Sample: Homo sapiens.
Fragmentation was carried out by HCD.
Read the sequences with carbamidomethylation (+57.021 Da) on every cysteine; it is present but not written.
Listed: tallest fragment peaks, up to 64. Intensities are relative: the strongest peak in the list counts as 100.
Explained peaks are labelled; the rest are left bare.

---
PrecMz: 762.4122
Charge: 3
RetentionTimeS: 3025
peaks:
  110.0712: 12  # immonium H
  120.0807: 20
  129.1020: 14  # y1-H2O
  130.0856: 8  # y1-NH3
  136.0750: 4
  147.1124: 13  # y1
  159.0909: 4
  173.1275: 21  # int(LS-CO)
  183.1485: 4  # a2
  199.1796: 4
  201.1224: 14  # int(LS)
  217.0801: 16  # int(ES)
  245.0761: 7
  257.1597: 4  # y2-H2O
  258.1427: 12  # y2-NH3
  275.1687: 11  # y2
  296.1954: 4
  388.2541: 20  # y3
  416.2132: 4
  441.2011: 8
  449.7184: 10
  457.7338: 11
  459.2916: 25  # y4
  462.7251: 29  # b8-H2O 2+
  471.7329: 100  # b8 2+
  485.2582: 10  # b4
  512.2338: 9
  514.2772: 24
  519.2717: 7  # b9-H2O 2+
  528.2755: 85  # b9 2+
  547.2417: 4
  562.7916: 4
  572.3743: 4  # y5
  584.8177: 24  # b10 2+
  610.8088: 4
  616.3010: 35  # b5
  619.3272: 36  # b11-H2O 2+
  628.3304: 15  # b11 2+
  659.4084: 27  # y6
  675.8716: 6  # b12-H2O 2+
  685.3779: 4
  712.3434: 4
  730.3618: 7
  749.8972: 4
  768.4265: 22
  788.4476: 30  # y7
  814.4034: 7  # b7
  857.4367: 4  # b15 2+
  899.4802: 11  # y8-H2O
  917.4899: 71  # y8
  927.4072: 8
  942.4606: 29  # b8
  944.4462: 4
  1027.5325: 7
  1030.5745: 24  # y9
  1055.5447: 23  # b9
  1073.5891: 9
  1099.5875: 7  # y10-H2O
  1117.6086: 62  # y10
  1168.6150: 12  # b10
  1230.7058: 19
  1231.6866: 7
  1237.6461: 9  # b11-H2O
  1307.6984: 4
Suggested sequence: PLHHMPTQLLSIEESLALQK (99%)
Mods: none
Elemental formula: C102H169N27O30S
Backbone bonds with an ion: 15 of 19